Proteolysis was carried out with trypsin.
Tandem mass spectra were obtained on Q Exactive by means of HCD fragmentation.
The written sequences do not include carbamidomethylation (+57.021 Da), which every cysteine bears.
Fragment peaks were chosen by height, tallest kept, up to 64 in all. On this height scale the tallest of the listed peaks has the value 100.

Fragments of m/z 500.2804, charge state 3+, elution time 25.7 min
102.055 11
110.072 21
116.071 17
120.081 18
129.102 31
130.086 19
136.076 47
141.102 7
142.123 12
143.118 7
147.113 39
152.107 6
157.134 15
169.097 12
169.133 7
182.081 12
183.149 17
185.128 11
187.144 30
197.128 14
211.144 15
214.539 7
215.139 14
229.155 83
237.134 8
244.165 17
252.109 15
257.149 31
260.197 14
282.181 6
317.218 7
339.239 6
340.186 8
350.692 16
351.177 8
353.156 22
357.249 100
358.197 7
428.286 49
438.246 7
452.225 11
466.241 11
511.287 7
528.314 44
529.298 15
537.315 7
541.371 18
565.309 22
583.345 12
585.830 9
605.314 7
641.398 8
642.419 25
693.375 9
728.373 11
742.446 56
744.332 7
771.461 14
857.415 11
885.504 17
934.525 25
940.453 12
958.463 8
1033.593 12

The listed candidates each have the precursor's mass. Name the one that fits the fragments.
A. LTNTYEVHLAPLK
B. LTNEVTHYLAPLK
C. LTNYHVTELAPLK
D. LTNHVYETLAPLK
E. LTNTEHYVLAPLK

Candidate D: LTNHVYETLAPLK.

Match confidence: secure
Annotation:
m/z 357.249: y3
m/z 428.286: y4
m/z 136.076: Y immonium
m/z 147.113: y1
m/z 129.102: y1-H2O
m/z 187.144: a2
m/z 642.419: y6
m/z 934.525: y8
m/z 565.309: b5
m/z 353.156: int. TNH
m/z 110.072: H immonium
m/z 130.086: y1-NH3
m/z 541.371: y5
m/z 183.149: int. PL-CO
m/z 157.134: int. LA-CO
m/z 211.144: int. PL
m/z 252.109: int. NH
m/z 260.197: y2
m/z 197.128: b2-H2O
m/z 215.139: b2
m/z 771.461: y7
m/z 940.453: b8-H2O
m/z 1033.593: y9
m/z 169.097: int. AP
m/z 466.241: b4
m/z 185.128: int. LA
m/z 728.373: b6
m/z 102.055: E immonium
m/z 452.225: int. TNHV
m/z 857.415: b7
m/z 693.375: y12++
m/z 585.830: y10++
m/z 958.463: b8
m/z 351.177: int. NHV
m/z 237.134: int. HV
m/z 141.102: int. AP-CO
m/z 438.246: a4
m/z 537.315: a5
m/z 339.239: y3-H2O
m/z 282.181: int. LAP